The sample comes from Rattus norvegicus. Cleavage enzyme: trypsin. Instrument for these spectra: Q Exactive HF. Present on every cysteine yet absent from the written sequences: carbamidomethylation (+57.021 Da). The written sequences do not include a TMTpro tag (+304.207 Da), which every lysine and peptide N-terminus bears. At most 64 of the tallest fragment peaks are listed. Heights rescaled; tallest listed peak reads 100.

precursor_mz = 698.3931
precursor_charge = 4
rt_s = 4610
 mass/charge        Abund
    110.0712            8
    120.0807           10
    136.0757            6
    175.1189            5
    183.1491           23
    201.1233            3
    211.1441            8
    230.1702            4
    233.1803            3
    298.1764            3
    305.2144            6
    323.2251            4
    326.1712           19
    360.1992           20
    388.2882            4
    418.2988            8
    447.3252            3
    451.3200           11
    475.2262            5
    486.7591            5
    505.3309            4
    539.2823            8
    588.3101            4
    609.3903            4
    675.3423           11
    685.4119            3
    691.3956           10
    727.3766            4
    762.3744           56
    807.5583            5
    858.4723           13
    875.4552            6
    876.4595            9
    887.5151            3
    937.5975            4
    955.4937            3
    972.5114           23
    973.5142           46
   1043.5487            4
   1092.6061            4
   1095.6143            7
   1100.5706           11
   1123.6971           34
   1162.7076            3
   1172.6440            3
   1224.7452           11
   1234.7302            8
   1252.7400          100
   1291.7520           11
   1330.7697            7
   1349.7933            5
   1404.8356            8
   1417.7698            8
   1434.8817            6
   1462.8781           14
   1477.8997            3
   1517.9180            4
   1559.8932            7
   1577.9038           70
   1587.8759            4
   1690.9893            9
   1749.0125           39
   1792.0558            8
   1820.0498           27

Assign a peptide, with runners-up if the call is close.
- LSGEKEPLDLGAPISSLDGQR: 99%

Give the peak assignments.
1252.7400 b6 | 1577.9038 b9 | 762.3744 y7 | 1123.6971 b5 | 183.1491 int. PL-CO | 972.5114 y9 | 360.1992 y3 | 326.1712 int. PLD | 1462.8781 b8 | 675.3423 y6 | 1224.7452 a6 | 1100.5706 y11 | 691.3956 b4 | 1690.9893 b10 | 1234.7302 b6-H2O | 211.1441 int. PL | 418.2988 b1 | 1559.8932 b9-H2O | 305.2144 whole tag | 875.4552 y8 | 1434.8817 a8 | 475.2262 y4 | 175.1189 y1 | 1349.7933 b7 | 486.7591 y9++ | 505.3309 b2 | 1043.5487 y10 | 588.3101 y5 | 298.1764 int. PIS | 201.1233 int. IS | 955.4937 y9-NH3

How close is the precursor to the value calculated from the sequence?
Theoretical m/z = 698.3928, thus error = +0.5 ppm.

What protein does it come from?
Regulator of G-protein signaling 12 (Rgs12, O08774), residues 1078 to 1098.

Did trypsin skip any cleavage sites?
1 missed, following K5.

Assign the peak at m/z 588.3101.
m/z 588.3101 is labelled y5, which refers to the last 5 residues (LDGQR), charge 1+.